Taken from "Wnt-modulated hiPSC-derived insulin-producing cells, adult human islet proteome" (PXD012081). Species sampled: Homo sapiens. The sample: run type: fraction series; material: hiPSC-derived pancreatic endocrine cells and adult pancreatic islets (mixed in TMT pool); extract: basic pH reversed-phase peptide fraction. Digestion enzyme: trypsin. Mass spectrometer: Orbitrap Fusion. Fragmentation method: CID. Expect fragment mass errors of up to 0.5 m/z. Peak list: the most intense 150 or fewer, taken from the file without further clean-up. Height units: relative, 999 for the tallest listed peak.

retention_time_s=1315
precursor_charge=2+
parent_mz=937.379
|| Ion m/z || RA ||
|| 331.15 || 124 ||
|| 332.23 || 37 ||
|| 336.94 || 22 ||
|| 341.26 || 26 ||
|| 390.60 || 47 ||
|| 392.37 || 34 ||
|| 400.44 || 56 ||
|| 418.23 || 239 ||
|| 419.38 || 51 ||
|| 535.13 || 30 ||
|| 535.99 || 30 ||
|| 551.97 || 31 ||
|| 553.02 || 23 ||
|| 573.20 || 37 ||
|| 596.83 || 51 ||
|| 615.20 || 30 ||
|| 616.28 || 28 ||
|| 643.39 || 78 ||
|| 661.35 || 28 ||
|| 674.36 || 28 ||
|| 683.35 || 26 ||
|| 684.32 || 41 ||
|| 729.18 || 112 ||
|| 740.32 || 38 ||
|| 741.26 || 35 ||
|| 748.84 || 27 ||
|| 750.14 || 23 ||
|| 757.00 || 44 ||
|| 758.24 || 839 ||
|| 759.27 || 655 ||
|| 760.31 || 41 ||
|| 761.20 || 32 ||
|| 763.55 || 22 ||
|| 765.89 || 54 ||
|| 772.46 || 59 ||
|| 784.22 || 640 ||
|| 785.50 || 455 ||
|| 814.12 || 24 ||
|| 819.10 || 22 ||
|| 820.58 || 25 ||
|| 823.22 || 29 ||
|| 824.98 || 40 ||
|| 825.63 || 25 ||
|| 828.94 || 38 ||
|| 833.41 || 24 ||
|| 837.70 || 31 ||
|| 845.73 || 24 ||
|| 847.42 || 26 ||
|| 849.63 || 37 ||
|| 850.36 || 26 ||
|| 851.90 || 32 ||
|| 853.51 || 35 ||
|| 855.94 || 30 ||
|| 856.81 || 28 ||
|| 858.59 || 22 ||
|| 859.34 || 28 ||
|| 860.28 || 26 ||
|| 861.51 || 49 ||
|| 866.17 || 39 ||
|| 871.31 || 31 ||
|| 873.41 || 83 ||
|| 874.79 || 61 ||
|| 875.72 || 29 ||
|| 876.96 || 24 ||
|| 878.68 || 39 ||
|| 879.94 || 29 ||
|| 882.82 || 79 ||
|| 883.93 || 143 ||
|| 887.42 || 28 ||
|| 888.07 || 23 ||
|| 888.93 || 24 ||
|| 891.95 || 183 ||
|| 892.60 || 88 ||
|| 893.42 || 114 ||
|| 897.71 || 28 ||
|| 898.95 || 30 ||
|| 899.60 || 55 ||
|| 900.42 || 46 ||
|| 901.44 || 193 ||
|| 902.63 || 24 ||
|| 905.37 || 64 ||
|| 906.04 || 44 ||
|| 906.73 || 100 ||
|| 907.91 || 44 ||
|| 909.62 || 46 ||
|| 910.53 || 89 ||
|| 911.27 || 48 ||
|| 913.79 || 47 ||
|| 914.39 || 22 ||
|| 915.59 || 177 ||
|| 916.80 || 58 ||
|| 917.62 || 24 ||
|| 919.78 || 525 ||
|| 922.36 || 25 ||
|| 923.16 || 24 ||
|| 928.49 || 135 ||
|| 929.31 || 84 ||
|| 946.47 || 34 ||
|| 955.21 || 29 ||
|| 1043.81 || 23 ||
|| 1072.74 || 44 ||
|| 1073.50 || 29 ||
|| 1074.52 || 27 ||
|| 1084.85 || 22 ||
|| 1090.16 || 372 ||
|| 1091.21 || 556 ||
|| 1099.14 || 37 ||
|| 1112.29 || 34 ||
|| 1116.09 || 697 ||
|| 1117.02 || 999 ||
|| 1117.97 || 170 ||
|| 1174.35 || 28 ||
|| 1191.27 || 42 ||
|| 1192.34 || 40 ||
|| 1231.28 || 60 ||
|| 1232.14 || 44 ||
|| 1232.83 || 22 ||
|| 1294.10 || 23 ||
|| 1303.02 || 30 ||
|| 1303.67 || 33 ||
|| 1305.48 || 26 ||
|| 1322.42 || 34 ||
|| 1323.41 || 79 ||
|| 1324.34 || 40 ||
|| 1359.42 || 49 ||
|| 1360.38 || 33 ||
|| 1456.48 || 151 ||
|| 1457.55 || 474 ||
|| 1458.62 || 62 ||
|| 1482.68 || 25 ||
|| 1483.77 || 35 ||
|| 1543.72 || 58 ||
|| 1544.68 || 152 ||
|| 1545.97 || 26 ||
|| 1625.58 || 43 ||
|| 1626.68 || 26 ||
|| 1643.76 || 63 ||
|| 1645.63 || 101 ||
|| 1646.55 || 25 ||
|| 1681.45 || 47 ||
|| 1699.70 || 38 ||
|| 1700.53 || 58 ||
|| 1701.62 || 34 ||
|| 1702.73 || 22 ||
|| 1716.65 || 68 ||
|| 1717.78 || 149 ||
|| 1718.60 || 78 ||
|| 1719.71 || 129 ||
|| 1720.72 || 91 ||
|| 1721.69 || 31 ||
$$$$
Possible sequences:
- [TMT6plex]-TSPGADGC[Carbamidomethyl]DTMC[Carbamidomethyl]C[Carbamidomethyl]GR [confident, 99%]
Modified residues: a TMT 6/10/11-plex tag on the N-terminus, carbamidomethylation on C8, carbamidomethylation on C12 and carbamidomethylation on C13 | Calculated mass: 1872.7426 Da | Matched intensity: 20% | Cleavages seen: 7 of 14 | Species: Homo sapiens | Observed mass: 1872.743 Da | Residues the ladder does not order: G4-A5, G7-D9, T10-M11, C12-R15
Assignments:
- 758.24: b6
- 784.22: y6
- 418.23: b2
- 1456.48: y13
- 928.49: precursor-H2O 2+
- 331.15: b1
- 729.18: y13 2+
- 643.39: b5
- 1231.28: y10
- 419.38: b2 iso1
- 1359.42: y12
- 1232.14: y10 iso1
- 740.32: b6-H2O
- 1322.42: b11
- 1360.38: y12 iso1
- 535.13: y4-NH3